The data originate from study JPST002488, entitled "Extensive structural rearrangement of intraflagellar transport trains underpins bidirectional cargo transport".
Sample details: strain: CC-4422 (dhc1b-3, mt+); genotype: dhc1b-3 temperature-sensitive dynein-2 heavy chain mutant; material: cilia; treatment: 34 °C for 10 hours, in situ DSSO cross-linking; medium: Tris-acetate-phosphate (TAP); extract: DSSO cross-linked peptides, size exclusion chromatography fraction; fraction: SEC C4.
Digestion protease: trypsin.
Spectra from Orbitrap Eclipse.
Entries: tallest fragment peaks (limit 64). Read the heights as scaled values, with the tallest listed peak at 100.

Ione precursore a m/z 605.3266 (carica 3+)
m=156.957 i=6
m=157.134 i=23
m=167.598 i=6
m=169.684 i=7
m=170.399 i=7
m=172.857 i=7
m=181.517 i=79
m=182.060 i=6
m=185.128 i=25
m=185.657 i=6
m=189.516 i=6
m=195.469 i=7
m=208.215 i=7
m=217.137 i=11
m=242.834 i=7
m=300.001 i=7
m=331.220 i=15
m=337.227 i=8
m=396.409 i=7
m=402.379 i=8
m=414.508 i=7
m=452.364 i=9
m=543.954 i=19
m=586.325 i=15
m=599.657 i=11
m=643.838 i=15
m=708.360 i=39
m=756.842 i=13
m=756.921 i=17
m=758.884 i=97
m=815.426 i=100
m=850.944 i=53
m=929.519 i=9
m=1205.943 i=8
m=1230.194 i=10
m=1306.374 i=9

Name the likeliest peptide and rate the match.
LAITEDEIQLELDRR (confident, 99%)

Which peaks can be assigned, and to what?
y2 = 331.22, y7 = 929.52, y9²⁺ = 586.33, y10²⁺ = 643.84, y11²⁺ = 708.36, y12²⁺ = 758.88, y13²⁺ = 815.43, y13³⁺ = 543.95, y14²⁺ = 850.94, b2 = 185.13, a2 = 157.13, p-NH3³⁺ = 599.66